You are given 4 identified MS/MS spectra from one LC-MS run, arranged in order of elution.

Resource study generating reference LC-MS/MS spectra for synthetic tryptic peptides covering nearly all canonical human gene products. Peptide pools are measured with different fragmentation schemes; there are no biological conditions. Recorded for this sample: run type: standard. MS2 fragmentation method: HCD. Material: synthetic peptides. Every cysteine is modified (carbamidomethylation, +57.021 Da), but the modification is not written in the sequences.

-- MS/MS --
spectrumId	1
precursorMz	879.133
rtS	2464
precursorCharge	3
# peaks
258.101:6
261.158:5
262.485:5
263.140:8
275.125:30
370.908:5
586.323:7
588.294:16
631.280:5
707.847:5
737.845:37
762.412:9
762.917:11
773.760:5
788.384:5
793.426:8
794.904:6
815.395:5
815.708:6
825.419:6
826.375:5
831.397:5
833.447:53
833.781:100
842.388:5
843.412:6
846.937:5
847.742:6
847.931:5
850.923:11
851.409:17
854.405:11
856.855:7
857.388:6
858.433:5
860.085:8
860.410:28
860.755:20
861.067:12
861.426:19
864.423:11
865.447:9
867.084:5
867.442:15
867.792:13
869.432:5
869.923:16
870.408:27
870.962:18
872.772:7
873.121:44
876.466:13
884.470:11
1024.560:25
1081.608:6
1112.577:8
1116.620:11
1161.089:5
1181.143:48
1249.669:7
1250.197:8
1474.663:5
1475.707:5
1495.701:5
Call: HHEAIPVLVQRGADIDQQWGPLR (highly likely, 90%)
Monoisotopic mass: 2634.3779 Da
Fragment matches: 275.125 = b2+, 588.294 = b5+, 762.412 = b14++, 762.917 = b14++ iso1, 833.447 = y22+++, 833.781 = y22+++ iso1, 867.442 = y7-NH3+, 873.121 = prec-H2O+++, 876.466 = b16++, 884.470 = y7+, 1024.560 = y18++, 1112.577 = y9+, 1116.620 = y20++, 1181.143 = y21++, 1249.669 = y22++

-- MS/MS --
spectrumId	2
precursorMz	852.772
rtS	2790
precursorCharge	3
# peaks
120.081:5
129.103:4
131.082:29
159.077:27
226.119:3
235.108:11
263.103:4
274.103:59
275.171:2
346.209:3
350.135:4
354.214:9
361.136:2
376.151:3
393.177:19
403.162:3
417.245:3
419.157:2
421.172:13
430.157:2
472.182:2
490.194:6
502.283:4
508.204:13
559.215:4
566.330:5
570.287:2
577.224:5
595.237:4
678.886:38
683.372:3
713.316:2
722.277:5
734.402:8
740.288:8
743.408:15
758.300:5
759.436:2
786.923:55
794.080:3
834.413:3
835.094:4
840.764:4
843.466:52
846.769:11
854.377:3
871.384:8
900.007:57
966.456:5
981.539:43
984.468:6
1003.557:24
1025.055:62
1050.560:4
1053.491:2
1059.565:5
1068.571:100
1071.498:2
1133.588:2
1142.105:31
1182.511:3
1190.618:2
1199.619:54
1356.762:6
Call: SADFSSYLLSEPQKPFTQLAAQK (almost certain, 99%)
Monoisotopic mass: 2555.2908 Da
Fragment matches: 120.081 = imm F, 129.103 = y1-H2O+, 131.082 = a2+, 159.077 = b2+, 226.119 = int(PQ), 235.108 = int(FS), 263.103 = int(DF), 274.103 = b3+, 275.171 = y2+, 346.209 = y3+, 350.135 = int(DFS), 354.214 = int(PQK), 393.177 = a4+, 403.162 = b4-H2O+, 417.245 = y4+, 421.172 = b4+, 490.194 = b5-H2O+, 502.283 = y9++, 508.204 = b5+, 566.330 = y10++, 577.224 = b6-H2O+, 595.237 = b6+, 678.886 = y12++, 734.402 = y13-H2O++, 740.288 = b7-H2O+, 743.408 = y13++, 758.300 = b7+, 759.436 = y7+, 786.923 = y14++, 843.466 = y15++, 846.769 = prec-H2O+++, 871.384 = b8+, 900.007 = y16++, 966.456 = b9-H2O+, 981.539 = y17++, 984.468 = b9+, 1003.557 = y9+, 1025.055 = y18++, 1053.491 = b10-H2O+, 1059.565 = y19-H2O++, 1068.571 = y19++, 1071.498 = b10+, 1133.588 = y20-NH3++, 1142.105 = y20++, 1190.618 = y21-H2O++, 1199.619 = y21++, 1356.762 = y12+

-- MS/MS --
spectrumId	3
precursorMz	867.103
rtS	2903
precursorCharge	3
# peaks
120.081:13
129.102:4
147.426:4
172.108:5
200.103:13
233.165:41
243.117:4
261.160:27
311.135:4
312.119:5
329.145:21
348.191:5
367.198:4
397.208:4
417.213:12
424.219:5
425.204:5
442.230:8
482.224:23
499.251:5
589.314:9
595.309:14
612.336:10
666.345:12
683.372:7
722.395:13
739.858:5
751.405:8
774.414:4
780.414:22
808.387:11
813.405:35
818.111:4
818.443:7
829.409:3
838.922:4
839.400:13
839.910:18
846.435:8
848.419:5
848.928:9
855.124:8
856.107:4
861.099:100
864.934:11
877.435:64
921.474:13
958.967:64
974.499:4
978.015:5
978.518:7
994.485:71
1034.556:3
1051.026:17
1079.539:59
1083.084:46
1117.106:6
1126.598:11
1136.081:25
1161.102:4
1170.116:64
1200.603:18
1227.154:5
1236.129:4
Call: QAELGLAYGAPCMRLSNQAFVFR (highly likely, 90%)
Monoisotopic mass: 2598.2835 Da
Fragment matches: 120.081 = imm F, 172.108 = a2+, 200.103 = b2+, 311.135 = b3-H2O+, 312.119 = b3-NH3+, 329.145 = b3+, 348.191 = int(LAY), 424.219 = b4-H2O+, 425.204 = b4-NH3+, 442.230 = b4+, 482.224 = b5-NH3+, 499.251 = b5+, 595.309 = b6-NH3+, 612.336 = b6+, 666.345 = b7-NH3+, 683.372 = b7+, 813.405 = y13++, 818.443 = a8+, 829.409 = b8-NH3+, 846.435 = b8+, 848.928 = y14++, 861.099 = prec-H2O+++, 877.435 = y15++, 958.967 = y16++, 974.499 = b10+, 994.485 = y17++, 1051.026 = y18++, 1079.539 = y19++, 1136.081 = y20++, 1200.603 = y21++, 1236.129 = y22++

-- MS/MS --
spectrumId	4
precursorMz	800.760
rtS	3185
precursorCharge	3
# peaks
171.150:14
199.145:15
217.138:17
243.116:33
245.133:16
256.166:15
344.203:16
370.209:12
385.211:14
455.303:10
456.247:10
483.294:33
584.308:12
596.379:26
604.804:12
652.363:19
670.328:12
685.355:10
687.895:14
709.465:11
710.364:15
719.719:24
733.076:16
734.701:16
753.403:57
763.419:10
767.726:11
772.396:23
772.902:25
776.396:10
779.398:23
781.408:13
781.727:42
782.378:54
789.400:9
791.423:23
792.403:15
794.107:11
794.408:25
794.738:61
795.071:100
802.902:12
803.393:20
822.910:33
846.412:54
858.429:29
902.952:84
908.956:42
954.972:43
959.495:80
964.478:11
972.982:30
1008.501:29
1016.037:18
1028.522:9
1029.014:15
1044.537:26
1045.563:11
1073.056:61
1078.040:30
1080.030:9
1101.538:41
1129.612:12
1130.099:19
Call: AALGGLILSDVYPFSCKAVAGYK (highly likely, 90%)
Monoisotopic mass: 2399.2559 Da
Fragment matches: 256.166 = b3+, 370.209 = b5+, 483.294 = b6+, 596.379 = b7+, 709.465 = b8+, 753.403 = y21+++, 802.902 = y14++, 846.412 = y15++, 902.952 = y16++, 959.495 = y17++, 1016.037 = y18++, 1044.537 = y19++, 1073.056 = y20++, 1129.612 = y21++